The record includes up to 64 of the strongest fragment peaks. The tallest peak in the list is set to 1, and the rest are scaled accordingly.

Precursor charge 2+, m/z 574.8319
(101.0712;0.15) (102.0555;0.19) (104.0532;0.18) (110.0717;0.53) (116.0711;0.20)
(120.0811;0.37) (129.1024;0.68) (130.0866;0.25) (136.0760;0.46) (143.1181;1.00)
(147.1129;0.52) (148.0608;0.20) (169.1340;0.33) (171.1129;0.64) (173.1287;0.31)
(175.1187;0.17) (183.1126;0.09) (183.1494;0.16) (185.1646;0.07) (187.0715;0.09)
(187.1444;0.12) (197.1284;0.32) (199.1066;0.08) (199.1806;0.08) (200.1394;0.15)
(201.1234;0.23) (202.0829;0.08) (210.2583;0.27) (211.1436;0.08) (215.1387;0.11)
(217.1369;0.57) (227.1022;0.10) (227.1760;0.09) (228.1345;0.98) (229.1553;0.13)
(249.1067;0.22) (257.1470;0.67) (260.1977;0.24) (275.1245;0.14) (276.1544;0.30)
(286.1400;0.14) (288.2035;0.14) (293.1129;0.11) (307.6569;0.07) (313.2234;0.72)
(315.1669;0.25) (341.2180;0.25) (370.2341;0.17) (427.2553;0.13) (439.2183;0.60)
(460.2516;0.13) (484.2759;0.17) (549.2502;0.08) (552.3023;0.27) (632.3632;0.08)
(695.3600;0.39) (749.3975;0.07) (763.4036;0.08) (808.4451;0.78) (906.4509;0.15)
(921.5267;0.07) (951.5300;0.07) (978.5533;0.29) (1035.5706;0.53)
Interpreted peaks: immonium E 102.0555 | y1-H2O 129.1024 | y1-NH3 130.0866 | immonium Y 136.0760 | a2 143.1181 | y1 147.1129 | b2 171.1129 | internal II-CO 199.1806 | a3 200.1394 | internal II 227.1760 | b3 228.1345 | internal IE[+14.0157]-CO 229.1553 | internal IE[+14.0157] 257.1470 | y2 276.1544 | internal YE 293.1129 | a4 313.2234 | b4 341.2180 | internal IIE[+14.0157] 370.2341 | internal GIIE[+14.0157] 427.2553 | y3 439.2183 | y4 552.3023 | y5 695.3600 | y6 808.4451 | y7 921.5267 | y8 978.5533 | y9 1035.5706
Possible peptides:
  LGGIIE[+14.0157]IYEK	90%
Elemental formula: C54H89N11O16 | Calculated monoisotopic mass: 1147.6489 Da | Error: +0.3 ppm | Share of listed intensity explained: 60% | Cleavages seen: 9 of 9 | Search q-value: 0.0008 | Protein match: Succinate dehydrogenase flavoprotein subunit (sdhA, P08065) | Location: 325-334 | Protein's organism: Bacillus subtilis

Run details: Material from Bacillus subtilis subsp. subtilis str. 168 was analysed. Proteins were cut into peptides with trypsin. Mass spectrometer used: Q Exactive.